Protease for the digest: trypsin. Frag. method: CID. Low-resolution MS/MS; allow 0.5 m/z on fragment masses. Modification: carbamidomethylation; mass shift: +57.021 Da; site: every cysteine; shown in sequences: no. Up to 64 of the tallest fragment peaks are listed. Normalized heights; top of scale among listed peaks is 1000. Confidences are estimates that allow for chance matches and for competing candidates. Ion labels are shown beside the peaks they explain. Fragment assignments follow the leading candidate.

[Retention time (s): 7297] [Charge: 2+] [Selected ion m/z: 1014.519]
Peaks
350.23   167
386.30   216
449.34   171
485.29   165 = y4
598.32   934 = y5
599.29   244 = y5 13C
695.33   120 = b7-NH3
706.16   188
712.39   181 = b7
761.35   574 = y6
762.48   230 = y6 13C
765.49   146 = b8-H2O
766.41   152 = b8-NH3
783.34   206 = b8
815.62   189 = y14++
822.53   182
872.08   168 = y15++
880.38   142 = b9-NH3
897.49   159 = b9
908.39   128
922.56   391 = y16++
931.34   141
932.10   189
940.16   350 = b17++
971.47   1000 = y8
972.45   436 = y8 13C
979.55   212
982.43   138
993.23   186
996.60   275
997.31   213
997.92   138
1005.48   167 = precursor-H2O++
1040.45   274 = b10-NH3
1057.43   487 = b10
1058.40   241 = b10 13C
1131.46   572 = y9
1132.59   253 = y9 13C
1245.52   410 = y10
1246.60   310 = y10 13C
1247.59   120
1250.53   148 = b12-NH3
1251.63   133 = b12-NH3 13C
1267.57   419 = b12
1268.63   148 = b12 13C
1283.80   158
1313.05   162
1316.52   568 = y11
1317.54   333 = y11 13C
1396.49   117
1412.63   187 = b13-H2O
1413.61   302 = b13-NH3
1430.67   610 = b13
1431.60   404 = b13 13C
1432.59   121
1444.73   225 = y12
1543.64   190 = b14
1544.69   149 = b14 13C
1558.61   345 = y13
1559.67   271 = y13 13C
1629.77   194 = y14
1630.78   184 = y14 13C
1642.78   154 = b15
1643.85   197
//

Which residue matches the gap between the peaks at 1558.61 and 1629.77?
The gap amounts to 71.16; the matching residue is alanine (A) at residue mass 71.04.

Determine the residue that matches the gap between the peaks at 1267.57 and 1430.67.
Observed 163.10, residue mass 163.06, matched to tyrosine (Y).

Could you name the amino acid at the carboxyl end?
Methionine (M)

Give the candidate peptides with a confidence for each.
AITIANQANCPLYIVHVM (confidence 0.99)